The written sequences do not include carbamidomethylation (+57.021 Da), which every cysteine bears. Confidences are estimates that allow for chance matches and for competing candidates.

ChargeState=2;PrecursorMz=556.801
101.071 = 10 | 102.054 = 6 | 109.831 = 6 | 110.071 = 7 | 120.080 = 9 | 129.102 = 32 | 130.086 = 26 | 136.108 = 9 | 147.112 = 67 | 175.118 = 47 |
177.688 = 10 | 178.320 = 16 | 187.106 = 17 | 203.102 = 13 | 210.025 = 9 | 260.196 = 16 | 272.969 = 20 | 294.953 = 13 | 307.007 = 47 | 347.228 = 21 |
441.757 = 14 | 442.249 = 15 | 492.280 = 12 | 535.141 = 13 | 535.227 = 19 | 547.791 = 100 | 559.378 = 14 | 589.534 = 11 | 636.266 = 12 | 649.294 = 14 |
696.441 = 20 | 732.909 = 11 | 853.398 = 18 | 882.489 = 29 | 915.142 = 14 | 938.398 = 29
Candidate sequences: {"ETGEHIVSIK": "99%"}
Elemental formula: C48H81N13O17; Theoretical neutral mass: 1111.5873 Da; Cleavages seen: 7 of 9; Residues the ladder does not order: G3-E4, I6-V7
Annotation: 102.054 a1; 110.071 immonium H; 129.102 y1-18; 130.086 y1-17; 147.112 y1; 187.106 int VS; 203.102 a2; 260.196 y2; 347.228 y3; 441.757 y8^2+; 492.280 y9^2+; 547.791 precursor-18^2+; 559.378 y5; 649.294 b6-18; 696.441 y6; 853.398 b8; 882.489 y8

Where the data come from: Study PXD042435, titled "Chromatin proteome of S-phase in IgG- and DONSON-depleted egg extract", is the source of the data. Organism: Xenopus laevis. The sample: material: egg extract replicating chromatin; fraction: band 02. Protein digestion was performed with trypsin. Measurements were performed with Orbitrap Fusion Lumos as the instrument.